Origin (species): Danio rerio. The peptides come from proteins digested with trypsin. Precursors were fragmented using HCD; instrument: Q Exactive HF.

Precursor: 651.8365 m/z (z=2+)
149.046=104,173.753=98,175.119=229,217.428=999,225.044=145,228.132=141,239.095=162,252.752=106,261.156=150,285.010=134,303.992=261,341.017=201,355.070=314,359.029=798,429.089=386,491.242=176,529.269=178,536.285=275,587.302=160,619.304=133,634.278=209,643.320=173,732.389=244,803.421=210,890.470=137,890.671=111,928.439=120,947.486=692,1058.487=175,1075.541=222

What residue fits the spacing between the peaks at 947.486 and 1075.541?
Measured gap 128.055 versus residue mass 128.059: a match to glutamine (Q).

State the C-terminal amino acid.
Lysine, K.

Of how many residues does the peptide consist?
Residues: 13.

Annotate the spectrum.
y3 261.156, y5 491.242, y6 619.304, y7 732.389, y8 803.421, y9 890.470, y10 947.486, y11 1075.541, b2 228.132, y11-18^2 529.269, parent-17^2 643.320

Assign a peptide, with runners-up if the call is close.
LNQGSALQTEGGK (99%)

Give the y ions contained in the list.
y3, y5, y6, y7, y8, y9, y10 and y11.

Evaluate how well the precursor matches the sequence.
The error is +0.7 ppm, given a calculated m/z of 651.8360.